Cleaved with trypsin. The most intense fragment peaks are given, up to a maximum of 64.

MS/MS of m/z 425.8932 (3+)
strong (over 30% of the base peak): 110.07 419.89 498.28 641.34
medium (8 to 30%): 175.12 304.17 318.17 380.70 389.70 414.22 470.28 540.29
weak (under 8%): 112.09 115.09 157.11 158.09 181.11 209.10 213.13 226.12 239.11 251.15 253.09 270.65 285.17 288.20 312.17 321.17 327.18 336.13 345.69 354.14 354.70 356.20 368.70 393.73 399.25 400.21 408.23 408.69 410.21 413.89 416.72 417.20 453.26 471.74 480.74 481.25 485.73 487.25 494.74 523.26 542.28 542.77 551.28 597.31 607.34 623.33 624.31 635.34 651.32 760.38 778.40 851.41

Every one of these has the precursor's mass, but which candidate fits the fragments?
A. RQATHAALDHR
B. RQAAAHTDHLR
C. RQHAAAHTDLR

Option B.

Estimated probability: 99%
Peak labels: 110.07 [imm H], 112.09 [imm R-NH3], 157.11 [y1-H2O], 158.09 [y1-NH3], 175.12 [y1], 181.11 [internal-AH-CO], 209.10 [internal-AH], 213.13 [y3++], 239.11 [internal-HT], 251.15 [internal-HL], 253.09 [internal-DH], 270.65 [y4++], 285.17 [b2], 288.20 [y2], 312.17 [y5-H2O++], 318.17 [b6++], 321.17 [y5++], 336.13 [internal-HTD-H2O], 354.14 [internal-HTD], 356.20 [b3], 368.70 [b7++], 380.70 [y6-H2O++], 389.70 [y6++], 408.23 [y3-NH3], 410.21 [b4-NH3], 417.20 [b8-H2O++], 419.89 [precursor-H2O+++], 470.28 [a5], 481.25 [b5-NH3], 485.73 [b9-H2O++], 487.25 [y9-H2O++], 494.74 [b9++], 498.28 [b5], 523.26 [y4-NH3], 540.29 [y4], 542.28 [b10-H2O++], 542.77 [b10-NH3++], 551.28 [b10++], 607.34 [a6], 623.33 [y5-H2O], 624.31 [y5-NH3], 635.34 [b6], 641.34 [y5], 760.38 [y6-H2O], 778.40 [y6], 851.41 [b8]